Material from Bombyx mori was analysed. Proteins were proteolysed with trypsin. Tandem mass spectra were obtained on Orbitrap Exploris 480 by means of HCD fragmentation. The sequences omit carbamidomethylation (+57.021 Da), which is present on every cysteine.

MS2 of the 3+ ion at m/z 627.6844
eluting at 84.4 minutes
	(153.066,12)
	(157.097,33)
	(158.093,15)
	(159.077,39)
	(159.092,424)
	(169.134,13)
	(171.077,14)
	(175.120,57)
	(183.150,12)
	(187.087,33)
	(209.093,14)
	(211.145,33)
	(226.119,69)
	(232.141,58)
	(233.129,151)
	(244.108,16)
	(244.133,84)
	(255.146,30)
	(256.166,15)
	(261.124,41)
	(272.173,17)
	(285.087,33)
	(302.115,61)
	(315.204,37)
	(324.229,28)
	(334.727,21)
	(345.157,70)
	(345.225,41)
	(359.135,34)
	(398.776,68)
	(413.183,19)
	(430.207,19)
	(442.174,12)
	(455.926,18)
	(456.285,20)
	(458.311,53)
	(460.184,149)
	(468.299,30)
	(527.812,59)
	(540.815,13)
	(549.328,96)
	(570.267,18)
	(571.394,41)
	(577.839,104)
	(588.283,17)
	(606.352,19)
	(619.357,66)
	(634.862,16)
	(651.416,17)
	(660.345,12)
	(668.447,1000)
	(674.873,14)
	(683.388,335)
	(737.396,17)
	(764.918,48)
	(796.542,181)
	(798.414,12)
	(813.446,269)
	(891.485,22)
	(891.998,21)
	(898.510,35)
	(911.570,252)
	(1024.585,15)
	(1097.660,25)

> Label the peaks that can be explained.
175.120 is y1 | 272.173 is y2 | 468.299 is y4 | 898.510 is y8 | 527.812 is y9^2+ | 634.862 is y11^2+ | 683.388 is y12^2+ | 764.918 is y13^2+ | 813.446 is y14^2+ | 891.485 is y16^2+ | 157.097 is b2 | 256.166 is b3 | 158.093 is y1-NH3 | 255.146 is y2-NH3 | 674.873 is y12-NH3^2+

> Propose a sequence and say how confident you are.
VGVPYPVDRPYAVPVPR
Conf.: 99%
Could also be: none

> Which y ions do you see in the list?
y1, y2, y4, y8, y9, y11, y12, y13, y14 and y16.

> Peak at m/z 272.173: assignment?
The peak at m/z 272.173 belongs to y2, i.e. the last 2 residues (PR), charge 1+.